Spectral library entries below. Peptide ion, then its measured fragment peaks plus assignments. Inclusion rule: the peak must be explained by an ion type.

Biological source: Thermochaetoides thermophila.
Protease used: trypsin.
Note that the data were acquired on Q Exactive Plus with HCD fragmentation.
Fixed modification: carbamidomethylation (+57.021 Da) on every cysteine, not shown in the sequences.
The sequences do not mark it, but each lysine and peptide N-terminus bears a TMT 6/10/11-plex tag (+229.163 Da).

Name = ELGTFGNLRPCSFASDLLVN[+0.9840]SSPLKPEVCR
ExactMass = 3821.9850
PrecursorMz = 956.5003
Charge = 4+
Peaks
[175.118, 6] = y1
[230.169, 12] = intact tag
[331.217, 4] = a1
[359.211, 9] = b1
[434.216, 5] = y3
[609.345, 7] = b9²⁺
[614.355, 13] = y8²⁺
[630.361, 5] = b4
[643.284, 4] = y5-NH3
[657.870, 7] = b10²⁺
[660.311, 19] = y5
[701.388, 100] = y10²⁺
[758.903, 19] = y11²⁺
[777.437, 5] = b5
[781.401, 5] = b12²⁺
[781.901, 6] = b12²⁺+i
[808.435, 8] = y12²⁺
[921.519, 8] = y14²⁺
[948.493, 5] = b7
[951.999, 13] = parent-H2O⁴⁺
[952.249, 18] = parent-NH3⁴⁺
[952.500, 22] = parent-NH3⁴⁺+i
[991.483, 65] = b16²⁺
[1048.024, 28] = b17²⁺
[1049.551, 5] = y17-NH3²⁺
[1055.235, 9] = b25³⁺
[1104.565, 25] = b18²⁺
[1117.906, 6] = y28³⁺
[1154.104, 11] = b19²⁺
[1200.655, 5] = b9-NH3
[1211.613, 47] = b20²⁺
[1227.704, 7] = y8
[1303.647, 6] = y21²⁺
[1516.791, 10] = y11
$$$$
How sure: 0.99

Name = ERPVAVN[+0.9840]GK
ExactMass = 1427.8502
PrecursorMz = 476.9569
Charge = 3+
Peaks
[230.170, 31] = intact tag
[258.160, 16] = b2²⁺
[298.174, 12] = b3-NH3²⁺
[347.708, 6] = b4-NH3²⁺
[356.221, 5] = b4²⁺
[359.211, 7] = b1
[376.275, 9] = y1
[383.226, 4] = b5-NH3²⁺
[391.740, 13] = b5²⁺
[433.297, 100] = y2
[441.275, 10] = b6²⁺
[470.954, 5] = parent-H2O³⁺
[498.287, 45] = b2-NH3
[498.788, 94] = b7²⁺
[515.314, 8] = b2
[530.311, 5] = y3-H2O
[535.827, 4] = y8²⁺
[548.324, 86] = y3
[647.393, 39] = y4
[694.409, 33] = b4-NH3
[718.430, 32] = y5
[765.446, 41] = b5-NH3
[782.472, 8] = b5
[853.545, 5] = a6
[881.539, 4] = b6
[914.553, 19] = y7
[996.568, 16] = b7
$$$$
How sure: 0.99

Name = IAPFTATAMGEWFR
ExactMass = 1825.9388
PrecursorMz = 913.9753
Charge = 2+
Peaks
[120.080, 5] = immonium F
[158.092, 3] = y1-NH3
[159.091, 12] = immonium W
[175.119, 18] = y1
[217.133, 4] = internal PF-CO
[230.170, 86] = intact tag
[245.128, 3] = internal PF
[305.160, 7] = y2-NH3
[315.258, 58] = a1
[322.186, 3] = y2
[328.165, 3] = internal PFT-H2O
[343.253, 98] = b1
[346.175, 3] = internal PFT
[386.296, 16] = a2
[414.290, 100] = b2
[417.212, 4] = internal APFT
[491.238, 6] = y3-NH3
[508.265, 18] = y3
[511.342, 3] = b3
[589.298, 3] = internal PFTATA
[630.414, 5] = a4
[658.411, 9] = b4
[694.329, 7] = y5
[759.458, 8] = b5
[825.369, 6] = y6
[830.496, 8] = b6
[896.406, 9] = y7
[904.968, 6] = parent-H2O²⁺
[931.545, 7] = b7
[984.573, 3] = b8-H2O
[997.453, 13] = y8
[1002.581, 9] = b8
[1068.491, 14] = y9
[1133.621, 5] = b9
[1169.539, 15] = y10
[1190.639, 4] = b10
[1316.606, 9] = y11
[1319.684, 13] = b11
[1413.659, 80] = y12
[1466.686, 3] = y13-H2O
[1467.688, 3] = y13-H2O+i
[1484.696, 46] = y13
$$$$
How sure: 0.99

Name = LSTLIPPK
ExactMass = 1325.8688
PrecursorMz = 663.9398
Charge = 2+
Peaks
[230.170, 25] = intact tag
[315.258, 7] = a1
[343.253, 13] = b1
[376.275, 36] = y1
[430.285, 7] = b2
[473.327, 13] = y2
[503.337, 2] = a3
[513.320, 2] = b3-H2O
[531.333, 15] = b3
[552.370, 3] = y3-H2O
[570.380, 100] = y3
[616.422, 8] = a4
[626.407, 5] = b4-H2O
[644.417, 48] = b4
[654.935, 4] = parent-H2O²⁺
[683.464, 11] = y4
[729.507, 7] = a5
[757.501, 60] = b5
[796.550, 2] = y5
[897.597, 2] = y6
[984.628, 5] = y7
$$$$
How sure: 0.99

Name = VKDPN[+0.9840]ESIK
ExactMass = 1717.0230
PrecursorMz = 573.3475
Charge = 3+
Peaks
[230.170, 13] = intact tag
[301.242, 2] = a1
[329.237, 2] = b1
[343.751, 1] = b2²⁺
[376.275, 11] = y1
[401.264, 100] = b3²⁺
[489.359, 3] = y2
[507.304, 16] = b5²⁺
[567.345, 3] = parent-H2O³⁺
[576.390, 6] = y3
[615.340, 3] = b7²⁺
[671.884, 2] = b8²⁺
[695.403, 3] = y8²⁺
[705.434, 15] = y4
[801.524, 5] = b3
[899.502, 1] = y6-H2O
[917.513, 53] = y6
$$$$
How sure: 0.99

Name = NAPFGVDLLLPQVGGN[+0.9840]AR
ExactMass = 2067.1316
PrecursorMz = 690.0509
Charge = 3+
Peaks
[120.080, 8] = immonium F
[175.118, 7] = y1
[226.118, 10] = internal PQ
[230.169, 13] = intact tag
[246.155, 24] = y2
[272.123, 7] = internal GVD
[325.186, 3] = internal PQV
[400.205, 8] = y8²⁺
[415.249, 12] = b2
[475.225, 8] = y5
[516.243, 3] = internal PFGVD
[574.293, 10] = y6
[659.368, 15] = b4
[702.352, 6] = y7
[716.391, 28] = b5
[782.376, 3] = y8-NH3
[799.404, 100] = y8
[815.459, 7] = b6
[912.488, 19] = y9
[930.486, 75] = b7
[1025.574, 7] = y10
[1043.570, 29] = b8
[1156.654, 13] = b9
[1269.733, 4] = b10
$$$$
How sure: 0.95